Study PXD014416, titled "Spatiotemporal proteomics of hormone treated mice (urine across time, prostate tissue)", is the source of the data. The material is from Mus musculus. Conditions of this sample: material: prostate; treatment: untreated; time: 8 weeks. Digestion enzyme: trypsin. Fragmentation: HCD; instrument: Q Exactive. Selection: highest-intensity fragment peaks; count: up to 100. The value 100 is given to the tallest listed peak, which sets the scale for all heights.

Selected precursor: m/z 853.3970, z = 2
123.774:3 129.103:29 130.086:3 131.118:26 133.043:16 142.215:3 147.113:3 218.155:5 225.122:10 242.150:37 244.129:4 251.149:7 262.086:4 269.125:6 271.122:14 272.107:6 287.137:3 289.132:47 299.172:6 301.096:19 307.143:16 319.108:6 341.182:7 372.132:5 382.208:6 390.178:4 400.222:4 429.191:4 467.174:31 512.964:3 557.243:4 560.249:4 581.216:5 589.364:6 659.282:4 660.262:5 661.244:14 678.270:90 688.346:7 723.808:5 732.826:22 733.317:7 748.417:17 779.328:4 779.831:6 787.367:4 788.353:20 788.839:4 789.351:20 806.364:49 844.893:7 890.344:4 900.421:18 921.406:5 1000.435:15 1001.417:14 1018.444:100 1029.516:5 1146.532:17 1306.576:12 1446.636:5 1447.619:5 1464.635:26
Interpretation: LQGTC(cam)KPDKPNC(cam)C(cam)K (secure, 99%)
Elemental formula: C68H116N22O23S3; Monoisotopic mass: 1704.7746 Da; Precursor mass error: +2.9 ppm; Matched intensity: 77%; Bond coverage: 11 of 13; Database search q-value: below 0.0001; Protein: Beta-defensin 1 (Defb1, P56386); Protein positions: 55-68; Stretches of unproven order: L1-Q2, P7-D8
Annotated peaks:
y1+ 147.11
y2+ 307.14
y3+ 467.17
y4+ 581.22
y5+ 678.27
y6+ 806.36
y8+ 1018.44
y9+ 1146.53
y10+ 1306.58
y12+ 1464.64
y12++ 732.83
b2+ 242.15
b3+ 299.17
b4+ 400.22
b5+ 560.25
b6+ 688.35
b8+ 900.42
y1-H2O+ 129.10
y1-NH3+ 130.09
y2-H2O+ 289.13
y5-NH3+ 661.24
y8-H2O+ 1000.44
y8-NH3+ 1001.42
y12-H2O+ 1446.64
y12-NH3+ 1447.62
b2-NH3+ 225.12
b4-H2O+ 382.21
internal DK 244.13
internal TC(cam) 262.09
internal QGT-H2O 269.13
internal QGT 287.14
internal GTC(cam)-H2O 301.10
internal GTC(cam) 319.11
internal KPD 341.18
internal PNC(cam) 372.13
internal TC(cam)K 390.18
imm C(cam) 133.04